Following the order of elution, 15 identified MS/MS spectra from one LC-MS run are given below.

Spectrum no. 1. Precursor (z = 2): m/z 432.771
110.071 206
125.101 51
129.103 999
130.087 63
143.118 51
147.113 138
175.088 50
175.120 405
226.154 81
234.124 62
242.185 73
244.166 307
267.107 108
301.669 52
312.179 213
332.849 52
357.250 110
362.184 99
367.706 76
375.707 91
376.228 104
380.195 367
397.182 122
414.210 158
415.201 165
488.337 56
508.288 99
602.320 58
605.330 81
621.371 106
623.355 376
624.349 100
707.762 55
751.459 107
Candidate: IKHEIPK
Est. probability: 98%
Next best: none found
Fragment annotation: y1 = 147.113 | y2 = 244.166 | y3 = 357.250 | y5 = 623.355 | y5^2 = 312.179 | y6^2 = 376.228 | b2 = 242.185 | b4 = 508.288 | b5 = 621.371 | y1-H2O = 129.103 | y1-NH3 = 130.087 | y2-H2O = 226.154 | internal-HEI-H2O = 362.184 | internal-HEI = 380.195 | imm H = 110.071

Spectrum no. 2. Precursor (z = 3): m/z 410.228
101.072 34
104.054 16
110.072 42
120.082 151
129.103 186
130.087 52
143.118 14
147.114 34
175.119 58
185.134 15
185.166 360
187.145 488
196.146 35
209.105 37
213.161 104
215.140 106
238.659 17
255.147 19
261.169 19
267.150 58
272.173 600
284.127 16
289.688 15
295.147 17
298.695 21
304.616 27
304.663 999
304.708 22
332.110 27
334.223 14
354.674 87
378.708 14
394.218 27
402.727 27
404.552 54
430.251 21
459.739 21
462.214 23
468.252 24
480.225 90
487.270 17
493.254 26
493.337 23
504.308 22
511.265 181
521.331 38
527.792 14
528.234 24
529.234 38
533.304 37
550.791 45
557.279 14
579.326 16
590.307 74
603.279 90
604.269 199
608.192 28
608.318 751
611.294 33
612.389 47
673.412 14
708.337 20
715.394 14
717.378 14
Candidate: KVRHPGEMFK
Est. probability: 90%
Next best: none found
Fragment annotation: y1 = 147.114 | y5 = 611.294 | y6 = 708.337 | y6^2 = 354.674 | y9^2 = 550.791 | b4 = 521.331 | b4^2 = 261.169 | b7^2 = 402.727 | b8^2 = 468.252 | y1-H2O = 129.103 | y1-NH3 = 130.087 | b4-NH3 = 504.308 | b7-NH3^2 = 394.218 | b8-NH3^2 = 459.739 | a4 = 493.337 | prec-NH3^3 = 404.552 | imm M = 104.054 | imm H = 110.072 | imm F = 120.082

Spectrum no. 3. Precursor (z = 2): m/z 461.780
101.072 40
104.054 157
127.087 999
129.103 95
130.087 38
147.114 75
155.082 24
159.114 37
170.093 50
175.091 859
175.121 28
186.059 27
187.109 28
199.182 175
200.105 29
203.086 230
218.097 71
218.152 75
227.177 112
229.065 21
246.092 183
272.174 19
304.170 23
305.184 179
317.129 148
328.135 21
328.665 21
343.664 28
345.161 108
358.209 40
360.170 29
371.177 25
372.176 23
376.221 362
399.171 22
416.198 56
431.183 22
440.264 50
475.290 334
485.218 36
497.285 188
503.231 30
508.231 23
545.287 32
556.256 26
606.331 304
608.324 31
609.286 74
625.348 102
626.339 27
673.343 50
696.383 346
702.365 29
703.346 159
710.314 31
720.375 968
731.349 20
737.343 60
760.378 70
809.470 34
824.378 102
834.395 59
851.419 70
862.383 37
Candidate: LLAQGPAPR
Est. probability: 90%
Next best: none found
Fragment annotation: y1 = 175.121 | y2 = 272.174 | y4 = 440.264 | y5 = 497.285 | y6 = 625.348 | y7 = 696.383 | y8 = 809.470 | b2 = 227.177 | y6-NH3 = 608.324 | a2 = 199.182 | imm Q = 101.072
Further peaks fit a co-eluting peptide: AMNMVASAK, charge 2, m/z 461.73; its peaks: y1 = 147.114 | b2 = 203.086 | y2 = 218.152 | y3 = 305.184 | b3 = 317.129 | y4 = 376.221 | y5 = 475.290 | y6 = 606.331 | y7 = 720.375 | y8 = 851.419

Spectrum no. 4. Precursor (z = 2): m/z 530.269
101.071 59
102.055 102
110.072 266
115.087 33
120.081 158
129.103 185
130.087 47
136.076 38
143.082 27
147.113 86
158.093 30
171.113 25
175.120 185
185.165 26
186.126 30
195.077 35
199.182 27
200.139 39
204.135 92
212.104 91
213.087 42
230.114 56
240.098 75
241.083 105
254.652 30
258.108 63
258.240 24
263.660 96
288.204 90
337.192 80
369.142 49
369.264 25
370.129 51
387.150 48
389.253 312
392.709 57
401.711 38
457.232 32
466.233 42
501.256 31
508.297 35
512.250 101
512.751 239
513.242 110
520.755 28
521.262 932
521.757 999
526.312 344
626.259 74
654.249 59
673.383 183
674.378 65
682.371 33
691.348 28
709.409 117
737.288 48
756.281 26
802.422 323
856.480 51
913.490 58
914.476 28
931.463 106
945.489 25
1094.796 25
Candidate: QEEFHTLR
Est. probability: 99%
Next best: none found
Fragment annotation: y1 = 175.120 | y2 = 288.204 | y3 = 389.253 | y4 = 526.312 | y4^2 = 263.660 | y5 = 673.383 | y5^2 = 337.192 | y6 = 802.422 | y6^2 = 401.711 | y7 = 931.463 | y7^2 = 466.233 | b2 = 258.108 | b3 = 387.150 | y1-NH3 = 158.093 | y4-H2O = 508.297 | y4-H2O^2 = 254.652 | y6-H2O^2 = 392.709 | y7-H2O^2 = 457.232 | b2-H2O = 240.098 | b2-NH3 = 241.083 | b3-H2O = 369.142 | b3-NH3 = 370.129 | b5-NH3 = 654.249 | a1 = 101.071 | a2 = 230.114 | prec-H2O^2 = 521.262 | prec-NH3^2 = 521.757 | imm E = 102.055 | imm H = 110.072 | imm F = 120.081

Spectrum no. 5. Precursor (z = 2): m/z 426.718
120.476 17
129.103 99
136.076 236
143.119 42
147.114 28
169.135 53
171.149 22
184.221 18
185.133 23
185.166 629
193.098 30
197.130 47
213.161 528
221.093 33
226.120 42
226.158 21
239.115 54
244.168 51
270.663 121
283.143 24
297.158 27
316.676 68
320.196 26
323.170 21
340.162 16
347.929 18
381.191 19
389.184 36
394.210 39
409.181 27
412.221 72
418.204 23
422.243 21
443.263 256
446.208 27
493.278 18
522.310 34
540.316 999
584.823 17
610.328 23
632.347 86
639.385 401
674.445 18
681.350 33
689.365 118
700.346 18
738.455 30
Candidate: YGPQYPK
Est. probability: 95%
Next best: none found
Fragment annotation: y1 = 147.114 | y2 = 244.168 | y5 = 632.347 | y5^2 = 316.676 | y6 = 689.365 | b2 = 221.093 | b4 = 446.208 | y1-H2O = 129.103 | y2-H2O = 226.158 | a2 = 193.098 | prec-NH3^2 = 418.204 | imm Y = 136.076
Further peaks fit a co-eluting peptide: LVVPPQAK, charge 2, m/z 426.27; its peaks: b2 = 213.161 | y4 = 443.263 | y5 = 540.316 | y6 = 639.385 | y7 = 738.455

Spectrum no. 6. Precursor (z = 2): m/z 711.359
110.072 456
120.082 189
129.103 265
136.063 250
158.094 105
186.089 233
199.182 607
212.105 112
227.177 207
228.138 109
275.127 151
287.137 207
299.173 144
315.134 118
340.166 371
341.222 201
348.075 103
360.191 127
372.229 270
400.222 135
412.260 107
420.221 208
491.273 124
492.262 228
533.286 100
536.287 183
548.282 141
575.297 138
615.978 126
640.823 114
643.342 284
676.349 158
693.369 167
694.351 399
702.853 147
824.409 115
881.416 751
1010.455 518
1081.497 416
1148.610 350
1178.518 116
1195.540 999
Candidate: IINAEGEFQASSR
Est. probability: 99%
Next best: none found
Fragment annotation: y4 = 420.221 | y5 = 548.282 | y8 = 881.416 | y9 = 1010.455 | y10 = 1081.497 | y11 = 1195.540 | b2 = 227.177 | b3 = 341.222 | b4 = 412.260 | y1-NH3 = 158.094 | y11-NH3 = 1178.518 | a2 = 199.182 | prec-NH3^2 = 702.853 | internal-NA = 186.089 | internal-QAS = 287.137 | internal-INA = 299.173 | internal-NAE = 315.134 | imm F = 120.082

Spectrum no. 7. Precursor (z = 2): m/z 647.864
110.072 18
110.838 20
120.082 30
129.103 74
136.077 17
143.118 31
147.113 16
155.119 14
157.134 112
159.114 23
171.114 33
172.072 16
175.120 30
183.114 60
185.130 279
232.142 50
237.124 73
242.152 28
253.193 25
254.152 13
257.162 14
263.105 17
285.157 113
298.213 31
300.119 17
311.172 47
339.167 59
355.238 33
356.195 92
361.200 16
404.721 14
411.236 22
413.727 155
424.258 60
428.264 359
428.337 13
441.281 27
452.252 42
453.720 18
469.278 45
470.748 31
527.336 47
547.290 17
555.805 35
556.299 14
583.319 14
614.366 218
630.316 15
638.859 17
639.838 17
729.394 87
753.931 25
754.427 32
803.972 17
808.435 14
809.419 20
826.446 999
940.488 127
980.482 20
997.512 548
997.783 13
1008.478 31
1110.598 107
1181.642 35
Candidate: IAIGNPDSVPVGR
Est. probability: 99%
Next best: none found
Fragment annotation: y1 = 175.120 | y2 = 232.142 | y4 = 428.264 | y5 = 527.336 | y6 = 614.366 | y7 = 729.394 | y8 = 826.446 | y8^2 = 413.727 | y9 = 940.488 | y9^2 = 470.748 | y10 = 997.512 | y11 = 1110.598 | y11^2 = 555.805 | y12 = 1181.642 | b2 = 185.130 | b3 = 298.213 | b4 = 355.238 | b5 = 469.278 | y4-NH3 = 411.236 | y7-H2O^2 = 356.195 | y8-H2O = 808.435 | y8-NH3 = 809.419 | y8-H2O^2 = 404.721 | y10-NH3 = 980.482 | y11-NH3^2 = 547.290 | b5-NH3 = 452.252 | a2 = 157.134 | prec-H2O^2 = 638.859 | internal-IG-CO = 143.118 | internal-IG = 171.114 | internal-GN = 172.072 | internal-AIG = 242.152 | internal-PVG = 254.152 | internal-IGN = 285.157 | internal-PDS = 300.119

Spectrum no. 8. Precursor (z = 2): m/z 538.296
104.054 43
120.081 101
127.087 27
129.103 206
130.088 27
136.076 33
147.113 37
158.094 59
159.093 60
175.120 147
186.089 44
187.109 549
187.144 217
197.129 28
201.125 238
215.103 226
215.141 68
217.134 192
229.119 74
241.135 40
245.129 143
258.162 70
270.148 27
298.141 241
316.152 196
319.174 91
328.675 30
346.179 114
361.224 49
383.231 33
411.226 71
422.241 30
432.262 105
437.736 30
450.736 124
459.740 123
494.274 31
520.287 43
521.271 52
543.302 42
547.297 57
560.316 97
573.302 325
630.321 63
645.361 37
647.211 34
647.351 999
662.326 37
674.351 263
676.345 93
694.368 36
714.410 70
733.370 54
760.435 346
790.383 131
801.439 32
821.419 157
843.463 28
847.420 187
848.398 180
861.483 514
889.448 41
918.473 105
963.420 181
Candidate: DVTISQLSGR
Est. probability: 99%
Next best: none found
Fragment annotation: y1 = 175.120 | y3 = 319.174 | y4 = 432.262 | y5 = 560.316 | y6 = 647.351 | y7 = 760.435 | y8 = 861.483 | b2 = 215.103 | b3 = 316.152 | y1-NH3 = 158.094 | y6-NH3 = 630.321 | y8-H2O^2 = 422.241 | b3-H2O = 298.141 | b4-H2O = 411.226 | a2 = 187.109 | internal-TI-CO = 187.144 | internal-TI-H2O = 197.129 | internal-VT = 201.125 | internal-TI = 215.141
Further peaks fit a co-eluting peptide: IDDADSWVR, charge 2, m/z 538.75; its peaks: b2 = 229.119 | y4 = 547.297 | y5 = 662.326 | y6 = 733.370 | y7 = 848.398 | y8 = 963.420

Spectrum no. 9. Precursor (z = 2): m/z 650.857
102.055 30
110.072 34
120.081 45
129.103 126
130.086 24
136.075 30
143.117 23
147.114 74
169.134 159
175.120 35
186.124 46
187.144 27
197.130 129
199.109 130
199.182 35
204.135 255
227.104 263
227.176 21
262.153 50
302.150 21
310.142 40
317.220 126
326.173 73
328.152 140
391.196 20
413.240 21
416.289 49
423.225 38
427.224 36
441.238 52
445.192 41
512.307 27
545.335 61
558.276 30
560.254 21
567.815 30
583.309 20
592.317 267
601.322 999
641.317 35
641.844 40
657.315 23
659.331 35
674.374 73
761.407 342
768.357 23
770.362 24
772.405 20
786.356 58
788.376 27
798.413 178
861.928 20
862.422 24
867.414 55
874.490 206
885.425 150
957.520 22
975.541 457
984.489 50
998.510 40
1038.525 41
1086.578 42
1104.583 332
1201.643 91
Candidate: VPETLSEEVIGK
Est. probability: 99%
Next best: none found
Fragment annotation: y1 = 147.114 | y2 = 204.135 | y3 = 317.220 | y4 = 416.289 | y5 = 545.335 | y6 = 674.374 | y7 = 761.407 | y8 = 874.490 | y9 = 975.541 | y10 = 1104.583 | y11 = 1201.643 | y11^2 = 601.322 | b2 = 197.130 | b3 = 326.173 | b4 = 427.224 | b8 = 885.425 | b9 = 984.489 | y1-H2O = 129.103 | y1-NH3 = 130.086 | y2-H2O = 186.124 | y10-H2O = 1086.578 | y11-H2O^2 = 592.317 | b8-H2O = 867.414 | a2 = 169.134 | internal-PE-CO = 199.109 | internal-PE = 227.104 | internal-PET-H2O = 310.142 | internal-PET = 328.152 | internal-PETL = 441.238 | internal-SEEV = 445.192 | internal-PETLSE = 657.315 | imm E = 102.055

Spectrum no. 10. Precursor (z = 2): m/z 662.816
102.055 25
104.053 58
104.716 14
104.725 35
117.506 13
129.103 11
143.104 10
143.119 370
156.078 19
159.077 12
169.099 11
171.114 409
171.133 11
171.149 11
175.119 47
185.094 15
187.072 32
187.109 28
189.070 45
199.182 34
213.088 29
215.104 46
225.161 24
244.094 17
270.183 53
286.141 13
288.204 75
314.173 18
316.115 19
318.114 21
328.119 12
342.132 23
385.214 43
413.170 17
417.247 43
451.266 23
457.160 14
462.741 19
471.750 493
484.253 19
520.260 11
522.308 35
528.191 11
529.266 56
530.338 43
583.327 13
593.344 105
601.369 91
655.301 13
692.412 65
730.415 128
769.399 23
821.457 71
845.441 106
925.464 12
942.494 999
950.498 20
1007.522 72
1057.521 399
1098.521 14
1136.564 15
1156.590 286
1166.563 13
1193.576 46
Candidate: MGEGEEVAAYLR
Est. probability: 90%
Next best: none found
Fragment annotation: y1 = 175.119 | y2 = 288.204 | y3 = 451.266 | y4 = 522.308 | y5 = 593.344 | y6 = 692.412 | y7 = 821.457 | y8 = 950.498 | y9 = 1007.522 | y10 = 1136.564 | y11 = 1193.576 | b2 = 189.070 | b3 = 318.114 | imm E = 102.055 | imm M = 104.053

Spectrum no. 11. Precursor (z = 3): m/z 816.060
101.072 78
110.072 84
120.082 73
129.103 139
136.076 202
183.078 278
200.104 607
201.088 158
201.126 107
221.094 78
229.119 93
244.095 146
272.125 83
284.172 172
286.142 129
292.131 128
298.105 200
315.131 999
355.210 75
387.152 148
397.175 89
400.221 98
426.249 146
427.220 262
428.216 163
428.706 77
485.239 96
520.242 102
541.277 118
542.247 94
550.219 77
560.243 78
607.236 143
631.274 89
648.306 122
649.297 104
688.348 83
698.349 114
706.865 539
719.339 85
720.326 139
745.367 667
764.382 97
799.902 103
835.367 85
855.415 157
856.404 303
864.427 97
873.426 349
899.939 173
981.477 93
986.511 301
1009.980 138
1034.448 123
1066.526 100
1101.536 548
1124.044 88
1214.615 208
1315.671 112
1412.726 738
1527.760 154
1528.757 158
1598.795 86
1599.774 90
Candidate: AQDLGYAEADPTLDIQGFDAAHK
Est. probability: 99%
Next best: none found
Fragment annotation: y2 = 284.172 | y3 = 355.210 | y4 = 426.249 | y5 = 541.277 | y6 = 688.348 | y7 = 745.367 | y8 = 873.426 | y9 = 986.511 | y10 = 1101.536 | y11 = 1214.615 | y12 = 1315.671 | y13 = 1412.726 | y13^2 = 706.865 | y14 = 1527.760 | y14^2 = 764.382 | y15 = 1598.795 | y15^2 = 799.902 | y16^2 = 864.427 | y17^2 = 899.939 | y18^2 = 981.477 | y19^2 = 1009.980 | y20^2 = 1066.526 | y21^2 = 1124.044 | b2 = 200.104 | b3 = 315.131 | b4 = 428.216 | b5 = 485.239 | b6 = 648.306 | b7 = 719.339 | b10 = 1034.448 | y1-H2O = 129.103 | y8-H2O = 855.415 | y8-NH3 = 856.404 | y8-NH3^2 = 428.706 | y13-NH3^2 = 698.349 | b2-NH3 = 183.078 | b3-NH3 = 298.105 | b6-NH3 = 631.274 | a4 = 400.221 | internal-AE = 201.088 | internal-DL-CO = 201.126 | internal-GY = 221.094 | internal-DL = 229.119 | internal-QD = 244.095 | internal-AEA = 272.125 | internal-DLG = 286.142 | internal-GYA = 292.131 | internal-AEAD = 387.152 | internal-DPTL = 427.220 | imm Q = 101.072 | imm H = 110.072 | imm F = 120.082 | imm Y = 136.076 | y14 iso1 = 1528.757

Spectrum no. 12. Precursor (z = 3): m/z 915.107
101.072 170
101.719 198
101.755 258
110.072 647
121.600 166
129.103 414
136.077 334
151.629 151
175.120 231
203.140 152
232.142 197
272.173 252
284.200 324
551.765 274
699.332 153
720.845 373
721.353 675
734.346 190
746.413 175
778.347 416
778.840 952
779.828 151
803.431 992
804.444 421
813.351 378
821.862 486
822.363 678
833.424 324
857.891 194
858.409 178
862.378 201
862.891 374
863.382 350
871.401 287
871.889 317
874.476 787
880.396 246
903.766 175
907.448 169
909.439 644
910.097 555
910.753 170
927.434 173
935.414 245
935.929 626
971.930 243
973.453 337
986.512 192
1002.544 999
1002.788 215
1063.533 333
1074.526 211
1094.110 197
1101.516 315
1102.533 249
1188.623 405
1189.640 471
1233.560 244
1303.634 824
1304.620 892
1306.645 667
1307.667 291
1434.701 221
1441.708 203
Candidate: MDNDRDLLQMAHDSVQAGGSGLSIGR
Est. probability: 90%
Next best: none found
Fragment annotation: y1 = 175.120 | y2 = 232.142 | y8 = 746.413 | y9 = 803.431 | y10 = 874.476 | y11 = 1002.544 | y13 = 1188.623 | y14 = 1303.634 | y25^2 = 1306.645 | b8 = 973.453 | b9 = 1101.516 | b13^2 = 778.347 | b14^2 = 821.862 | b15^2 = 871.401 | b16^2 = 935.414 | b14-NH3^2 = 813.351 | b15-H2O^2 = 862.378 | b15-NH3^2 = 862.891 | prec-NH3^3 = 909.439 | imm Q = 101.072 | imm H = 110.072 | b14^2 iso1 = 822.363

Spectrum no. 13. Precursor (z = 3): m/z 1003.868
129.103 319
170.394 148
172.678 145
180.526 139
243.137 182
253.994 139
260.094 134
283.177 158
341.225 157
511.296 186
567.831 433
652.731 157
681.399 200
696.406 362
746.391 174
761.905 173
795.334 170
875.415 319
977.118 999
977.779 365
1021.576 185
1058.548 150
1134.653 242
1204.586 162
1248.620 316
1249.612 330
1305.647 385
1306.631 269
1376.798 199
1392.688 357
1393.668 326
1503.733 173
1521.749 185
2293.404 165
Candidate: LSNPGKVPVEIIEIQSGPYLEEDDIVR
Est. probability: 90%
Next best: none found
Fragment annotation: y7 = 875.415 | y10 = 1248.620 | y11 = 1305.647 | y12 = 1392.688 | b7 = 696.406 | b10 = 1021.576 | b10^2 = 511.296 | b11 = 1134.653 | b11^2 = 567.831 | b13 = 1376.798 | y4-NH3^2 = 243.137 | y13-NH3 = 1503.733 | internal-PGK = 283.177

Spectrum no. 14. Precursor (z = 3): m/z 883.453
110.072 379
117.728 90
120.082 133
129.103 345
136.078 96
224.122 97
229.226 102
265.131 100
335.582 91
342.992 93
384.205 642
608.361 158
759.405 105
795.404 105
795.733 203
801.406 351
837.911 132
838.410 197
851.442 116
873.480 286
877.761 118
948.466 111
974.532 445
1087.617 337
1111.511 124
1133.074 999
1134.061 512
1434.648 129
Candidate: FVHPDTSYDELEKLTSQAEAVLR
Est. probability: 90%
Next best: none found
Fragment annotation: y8 = 873.480 | y9 = 974.532 | y10 = 1087.617 | y11^2 = 608.361 | y20^2 = 1133.074 | y21^3 = 801.406 | b3 = 384.205 | b14^2 = 837.911 | imm H = 110.072 | imm F = 120.082 | imm Y = 136.078 | b14^2 iso1 = 838.410

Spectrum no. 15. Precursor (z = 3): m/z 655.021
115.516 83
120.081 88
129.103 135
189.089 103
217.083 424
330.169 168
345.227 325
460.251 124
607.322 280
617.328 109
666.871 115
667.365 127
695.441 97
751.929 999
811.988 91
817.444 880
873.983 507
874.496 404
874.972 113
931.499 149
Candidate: TDLMGLVREDLIFDLGR
Est. probability: 99%
Next best: none found
Fragment annotation: y3 = 345.227 | y4 = 460.251 | y5 = 607.322 | y10^2 = 617.328 | y11^2 = 666.871 | y13^2 = 751.929 | y14^2 = 817.444 | y15^2 = 873.983 | y16^2 = 931.499 | b2 = 217.083 | b3 = 330.169 | a2 = 189.089 | imm F = 120.081

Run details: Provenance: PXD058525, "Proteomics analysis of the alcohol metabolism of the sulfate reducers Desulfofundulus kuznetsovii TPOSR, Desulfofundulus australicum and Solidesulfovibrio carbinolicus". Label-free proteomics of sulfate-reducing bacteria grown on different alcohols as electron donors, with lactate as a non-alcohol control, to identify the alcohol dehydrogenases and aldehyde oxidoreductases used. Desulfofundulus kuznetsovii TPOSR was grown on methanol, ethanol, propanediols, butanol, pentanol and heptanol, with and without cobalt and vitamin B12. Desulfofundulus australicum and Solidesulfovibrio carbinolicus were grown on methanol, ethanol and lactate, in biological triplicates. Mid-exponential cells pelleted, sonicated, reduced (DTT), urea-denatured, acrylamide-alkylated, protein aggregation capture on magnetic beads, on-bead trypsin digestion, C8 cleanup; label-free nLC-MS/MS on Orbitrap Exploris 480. Digest: trypsin. Mass spectrometer: Orbitrap Exploris 480. Fragmentation method: HCD.